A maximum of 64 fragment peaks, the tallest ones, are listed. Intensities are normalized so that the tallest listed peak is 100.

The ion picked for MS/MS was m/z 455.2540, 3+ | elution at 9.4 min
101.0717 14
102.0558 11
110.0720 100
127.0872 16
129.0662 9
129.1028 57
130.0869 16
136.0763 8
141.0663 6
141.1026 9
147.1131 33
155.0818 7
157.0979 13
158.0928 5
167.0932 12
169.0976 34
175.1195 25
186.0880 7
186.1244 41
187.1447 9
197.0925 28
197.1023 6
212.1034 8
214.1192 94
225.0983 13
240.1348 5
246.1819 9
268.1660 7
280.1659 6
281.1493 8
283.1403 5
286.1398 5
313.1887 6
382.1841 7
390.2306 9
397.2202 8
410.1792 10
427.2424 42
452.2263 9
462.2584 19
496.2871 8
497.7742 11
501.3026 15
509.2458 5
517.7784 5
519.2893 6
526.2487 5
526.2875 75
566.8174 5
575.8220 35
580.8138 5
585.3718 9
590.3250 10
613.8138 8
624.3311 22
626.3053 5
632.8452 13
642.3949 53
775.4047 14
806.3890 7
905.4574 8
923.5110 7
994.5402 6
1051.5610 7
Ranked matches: {"VNVGAGSHPNK(+57.02)VK": 0.60, "VNVGAGSH(+57.02)PNKVK": 0.10, "another sequence or form": 0.30}
The peaks do not settle the modification site.
Precursor neutral mass: 1362.740 Da
Labelled peaks, assuming the first: GA-CO internal (101.0717), immonium H (110.0720), GA internal (129.0662), y1-H2O (129.1028), y1-NH3 (130.0869), y1 (147.1131), VG internal (157.0979), GAG internal (186.0880), a2 (186.1244), b2-NH3 (197.0925), SH-CO internal (197.1023), PN internal (212.1034), b2 (214.1192), SH internal (225.0983), y2 (246.1819), b3 (313.1887), y6²⁺ (390.2306), PNK(+57.02) internal (397.2202), y8²⁺ (462.2584), PNK(+57.02)V internal (496.2871), y9²⁺ (497.7742), y10-NH3²⁺ (517.7784), y10²⁺ (526.2875), y11-H2O²⁺ (566.8174), y11²⁺ (575.8220), y12-NH3²⁺ (624.3311), y12²⁺ (632.8452), y5 (642.3949), y8 (923.5110), y9 (994.5402), y10 (1051.5610)

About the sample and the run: Origin (species): Homo sapiens. Sample details: material: skin; fraction: upper gel band. The sample was digested using trypsin. Instrument: Orbitrap Eclipse; fragmentation: HCD.